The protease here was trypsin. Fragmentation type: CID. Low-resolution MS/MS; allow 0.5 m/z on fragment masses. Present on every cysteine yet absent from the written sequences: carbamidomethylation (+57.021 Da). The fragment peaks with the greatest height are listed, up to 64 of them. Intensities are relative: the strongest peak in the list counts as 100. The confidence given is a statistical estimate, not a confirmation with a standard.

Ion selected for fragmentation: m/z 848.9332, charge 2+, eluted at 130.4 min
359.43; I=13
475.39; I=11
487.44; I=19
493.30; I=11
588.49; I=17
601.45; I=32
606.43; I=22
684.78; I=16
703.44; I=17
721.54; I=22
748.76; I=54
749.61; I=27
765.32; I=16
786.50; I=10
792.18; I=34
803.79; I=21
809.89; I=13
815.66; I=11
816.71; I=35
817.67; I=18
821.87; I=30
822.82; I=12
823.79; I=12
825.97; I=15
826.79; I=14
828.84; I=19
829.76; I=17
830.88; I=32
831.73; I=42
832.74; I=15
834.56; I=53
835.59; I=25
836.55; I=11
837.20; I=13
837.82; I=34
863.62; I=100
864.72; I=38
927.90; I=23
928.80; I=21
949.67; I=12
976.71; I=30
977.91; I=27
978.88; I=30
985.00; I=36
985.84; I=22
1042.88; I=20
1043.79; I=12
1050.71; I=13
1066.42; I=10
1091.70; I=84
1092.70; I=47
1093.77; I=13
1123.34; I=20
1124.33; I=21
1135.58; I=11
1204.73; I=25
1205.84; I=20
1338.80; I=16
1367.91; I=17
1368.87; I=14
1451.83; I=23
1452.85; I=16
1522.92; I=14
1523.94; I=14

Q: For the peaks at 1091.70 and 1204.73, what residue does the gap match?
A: The step is 113.03; leucine or isoleucine (L/I) has residue mass 113.08 and matches it.

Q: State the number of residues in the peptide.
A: A total of 14 residues.

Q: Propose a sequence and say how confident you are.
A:
* SLEYLDLS[Formyl]FNQIAR (0.90)

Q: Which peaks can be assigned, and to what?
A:
  359.43 y3
  487.44 y4
  601.45 y5
  863.62 y7
  976.71 y8
  1091.70 y9
  1204.73 y10
  1367.91 y11
  684.78 y11++
  493.30 b4
  606.43 b5
  721.54 b6
  834.56 b7
  949.67 b8
  1338.80 b11
  1451.83 b12
  1522.92 b13
  475.39 b4-H2O
  588.49 b5-H2O
  703.44 b6-H2O
  748.76 y12++ or y6
  835.59 b7 M+1
  864.72 y7 M+1
  1092.70 y9 M+1
  1205.84 y10 M+1
  1368.87 y11 M+1
  1452.85 b12 M+1
  1523.94 b13 M+1

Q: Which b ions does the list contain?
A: b4, b5, b6, b7, b8, b11, b12 and b13.

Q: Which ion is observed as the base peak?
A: You are looking at y7 at m/z 863.62, which corresponds to the last 7 residues (SFNQIAR), charge 1+.

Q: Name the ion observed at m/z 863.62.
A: The peak at m/z 863.62 is assigned to y7, which represents the last 7 residues (SFNQIAR), charge 1+.

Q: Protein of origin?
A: Lumican (LUM, P51884), residues 185 to 198.